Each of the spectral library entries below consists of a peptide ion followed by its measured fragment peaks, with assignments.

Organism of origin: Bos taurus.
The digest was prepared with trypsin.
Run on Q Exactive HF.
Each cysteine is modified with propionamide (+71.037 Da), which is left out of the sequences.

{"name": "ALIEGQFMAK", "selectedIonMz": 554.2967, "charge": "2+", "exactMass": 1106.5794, "mass_to_charge": [84.045,84.081,86.097,90.039,101.071,102.055,104.053,110.071,120.081,129.102,130.086,136.076,147.113,157.133,173.129,175.119,185.128,186.088,199.180,200.140,201.123,212.968,215.139,218.150,227.176,233.131,243.134,253.190,272.172,278.153,297.120,298.212,315.130,317.181,333.156,349.190,427.261,444.184,462.738,496.258,500.213,517.241,535.229,593.239,605.336,664.291,681.203,681.338,792.366,810.379,848.428,906.465,923.464,993.503], "y": [0.012,0.028,1.000,0.014,0.020,0.012,0.013,0.029,0.026,0.046,0.021,0.020,0.057,0.520,0.029,0.018,0.381,0.021,0.057,0.010,0.024,0.011,0.111,0.058,0.022,0.014,0.097,0.030,0.014,0.015,0.027,0.051,0.029,0.011,0.038,0.062,0.012,0.029,0.011,0.059,0.011,0.015,0.012,0.021,0.011,0.011,0.011,0.290,0.044,0.299,0.014,0.015,0.157,0.017], "annotation": ["E-H2O immonium","K-NH3 immonium","L/I immonium","","Q immonium","E immonium","M immonium","","F immonium","y1-H2O","y1-NH3","","y1","a2","","","b2","int GQ","int LI-CO","y2-H2O","y2-NH3","","int IE-CO","y2","int LI","","int IE","","","","int EGQ-H2O","b3","int EGQ","","int GQF","y3","","","","y4","","","","","","","","y6","y7-H2O","y7","","","y8",""]}
Assignment confidence: 99%

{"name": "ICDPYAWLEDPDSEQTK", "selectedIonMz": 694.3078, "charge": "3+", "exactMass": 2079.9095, "mass_to_charge": [143.229,147.113,155.082,159.092,173.056,173.129,175.119,177.104,183.150,185.092,187.087,199.070,199.108,211.144,212.973,213.087,242.149,243.137,248.160,254.149,258.147,261.092,261.124,272.174,276.156,332.160,358.163,358.210,361.184,367.233,402.689,434.156,445.240,470.240,518.240,591.795,592.294,613.957,621.239,631.320,653.285,707.323,714.409,734.313,735.404,752.359,753.351,772.371,786.359,804.368,814.872,826.378,863.458,871.407,880.415,919.401,920.396,921.387,938.167,942.498,994.504,1048.434,1119.005,1134.500,1135.519,1161.529], "y": [0.082,0.181,0.107,0.771,0.154,0.080,0.167,0.083,0.274,0.149,0.209,0.086,0.138,0.153,0.186,0.188,0.104,0.142,0.118,0.133,0.095,0.150,0.104,0.132,0.103,0.267,0.114,0.089,0.112,0.094,0.183,0.078,0.112,0.095,0.141,0.117,0.322,0.136,0.092,0.142,0.251,0.214,0.194,0.640,0.112,0.197,0.115,0.092,0.106,1.000,0.166,0.083,0.139,0.104,0.234,0.344,0.596,0.128,0.164,0.087,0.100,0.350,0.086,0.148,0.115,0.196], "annotation": ["","y1","","W immonium","","","","","","int DP-CO","","","","","","int DP","","","y2","","","","int PY","","","int PYA","int LED","y3-H2O","","","y7++","","","","int PYAW","","y5","","","int PYAWL","","y6","","b6","","","","","y7-H2O","y7","","","","","","y8","b7","","","","","y9","","","","y10"]}
Assignment confidence: 99%